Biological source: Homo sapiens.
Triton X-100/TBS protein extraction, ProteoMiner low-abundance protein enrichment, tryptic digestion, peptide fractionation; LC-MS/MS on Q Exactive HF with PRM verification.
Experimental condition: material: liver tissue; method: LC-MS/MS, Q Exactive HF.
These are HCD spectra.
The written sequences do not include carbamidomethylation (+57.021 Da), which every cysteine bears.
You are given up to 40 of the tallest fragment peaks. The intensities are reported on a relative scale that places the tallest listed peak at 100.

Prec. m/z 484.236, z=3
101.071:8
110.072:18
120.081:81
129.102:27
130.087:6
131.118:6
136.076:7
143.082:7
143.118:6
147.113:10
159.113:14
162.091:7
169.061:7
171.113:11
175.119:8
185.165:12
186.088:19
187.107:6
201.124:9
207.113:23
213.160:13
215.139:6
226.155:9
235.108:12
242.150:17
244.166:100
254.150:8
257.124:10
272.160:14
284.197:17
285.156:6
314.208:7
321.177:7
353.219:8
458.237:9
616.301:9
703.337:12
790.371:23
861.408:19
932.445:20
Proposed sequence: FSVGQAASSSAHSSK
How sure: firm
Other candidates: none found
Elemental formula: C60H95N19O23 | Theoretical neutral mass: 1449.6848 Da | Taxon: Homo sapiens | Neutral mass: 1449.686 Da | Residues whose order the peaks leave open: F1-S2, V3-Q5, S10-A11
Identified fragments: 147.113 y1, 321.177 y3, 458.237 y4, 616.301 y6, 703.337 y7, 790.371 y8, 861.408 y9, 932.445 y10, 235.108 b2, 129.102 y1-H2O, 130.087 y1-NH3, 207.113 a2, 143.082 internal-AA, 159.113 internal-SV-CO, 186.088 internal-GQ, 187.107 internal-SV, 257.124 internal-GQA, 285.156 internal-VGQ, 101.071 Q immonium, 110.072 H immonium, 120.081 F immonium